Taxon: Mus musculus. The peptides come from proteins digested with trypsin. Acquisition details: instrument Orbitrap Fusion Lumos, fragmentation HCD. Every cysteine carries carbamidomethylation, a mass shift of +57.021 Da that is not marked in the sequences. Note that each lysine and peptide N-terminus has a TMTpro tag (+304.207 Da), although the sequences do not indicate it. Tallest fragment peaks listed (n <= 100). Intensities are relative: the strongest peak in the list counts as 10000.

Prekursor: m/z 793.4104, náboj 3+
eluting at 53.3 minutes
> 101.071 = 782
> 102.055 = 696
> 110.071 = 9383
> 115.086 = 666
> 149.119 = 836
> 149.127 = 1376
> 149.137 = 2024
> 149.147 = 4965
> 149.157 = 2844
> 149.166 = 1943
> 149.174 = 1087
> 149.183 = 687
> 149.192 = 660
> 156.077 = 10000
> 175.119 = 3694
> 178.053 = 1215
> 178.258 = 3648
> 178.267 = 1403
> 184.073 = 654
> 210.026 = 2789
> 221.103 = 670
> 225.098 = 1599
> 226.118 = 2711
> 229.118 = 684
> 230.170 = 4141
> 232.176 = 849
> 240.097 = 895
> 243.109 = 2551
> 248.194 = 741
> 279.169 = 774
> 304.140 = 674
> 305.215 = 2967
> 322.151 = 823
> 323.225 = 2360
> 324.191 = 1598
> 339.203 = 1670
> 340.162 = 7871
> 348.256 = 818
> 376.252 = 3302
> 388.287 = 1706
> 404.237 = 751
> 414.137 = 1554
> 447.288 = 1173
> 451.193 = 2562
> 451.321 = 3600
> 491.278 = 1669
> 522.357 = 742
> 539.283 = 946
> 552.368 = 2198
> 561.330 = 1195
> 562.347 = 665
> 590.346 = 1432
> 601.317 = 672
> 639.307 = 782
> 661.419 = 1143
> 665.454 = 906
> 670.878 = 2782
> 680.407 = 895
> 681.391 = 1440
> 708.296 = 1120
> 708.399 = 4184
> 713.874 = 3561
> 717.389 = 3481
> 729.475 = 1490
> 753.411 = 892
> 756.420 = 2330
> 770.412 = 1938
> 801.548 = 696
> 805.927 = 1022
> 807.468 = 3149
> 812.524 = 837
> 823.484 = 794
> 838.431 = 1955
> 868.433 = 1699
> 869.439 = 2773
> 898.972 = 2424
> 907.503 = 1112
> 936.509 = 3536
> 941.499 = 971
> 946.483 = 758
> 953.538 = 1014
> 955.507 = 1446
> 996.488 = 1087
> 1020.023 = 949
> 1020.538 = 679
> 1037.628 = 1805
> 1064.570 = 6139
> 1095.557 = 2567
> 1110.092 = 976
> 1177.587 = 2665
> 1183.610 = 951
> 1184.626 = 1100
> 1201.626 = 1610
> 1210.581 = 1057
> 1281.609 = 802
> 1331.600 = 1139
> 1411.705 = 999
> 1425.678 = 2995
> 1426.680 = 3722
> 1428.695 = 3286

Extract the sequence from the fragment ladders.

The precursor, m/z 793.4104 with charge state 3+, has neutral mass 2377.209 Da.

y ions, from the C-terminus, starting at water plus a proton (19.018):
y1 156.077: +137.059 = H
y2 243.109: +87.032 = S
y3 340.162: +97.053 = P
y? 639.307: +299.145 = a gap that fits L/I + W (order open)
y? 1177.587: +538.280 = an unresolved gap
Gap from the last y ion to MH+: 1200.63 = an unresolved gap

b series, N-terminal residue first, counted from a proton (1.007):
b1 376.252: +375.245 = A with the terminal +304.21
b2 447.288: +71.036 = A
b? 561.330: +114.042 = possibly N, or G + G
b? 708.399: +147.069 = F
b? 807.468: +99.069 = V
b? 936.509: +129.041 = E
b? 1064.570: +128.061 = Q
b? 1201.626: +137.056 = H

Partial sequence: AA<gap 114.042>FVEQH<gap 538.280><gap 299.145>PSH.

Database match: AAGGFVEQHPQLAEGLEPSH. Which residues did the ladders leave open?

114.042 Da is GG, whose residues add up to 114.043.
538.280 Da is PQLAE, whose residues add up to 538.275.
299.145 Da is GLE, whose residues add up to 299.148.
The whole peptide comes to 2377.199 Da, against 2377.209 measured.

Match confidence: firm
What each peak is: 101.071 -> imm. Q | 102.055 -> imm. E | 110.071 -> imm. H | 156.077 -> y1 | 225.098 -> y2-H2O | 226.118 -> PQ internal | 229.118 -> VE internal | 243.109 -> y2 | 305.215 -> tag ion | 322.151 -> y3-H2O | 339.203 -> PQL internal | 340.162 -> y3 | 348.256 -> a1 | 376.252 -> b1 | 447.288 -> b2 | 451.193 -> y4-H2O | 539.283 -> PQLAE internal | 561.330 -> b4 | 601.317 -> b9^2 | 639.307 -> y6 | 680.407 -> a5 | 708.399 -> b5 | 713.874 -> b11^2 | 770.412 -> b12^2 | 805.927 -> b13^2 | 807.468 -> b6 | 898.972 -> b15^2 | 936.509 -> b7 | 955.507 -> b16^2 | 1020.023 -> b17^2 | 1064.570 -> b8 | 1177.587 -> y11 | 1183.610 -> b9-H2O | 1201.626 -> b9 | 1425.678 -> y13-NH3 | 1426.680 -> y13-NH3+i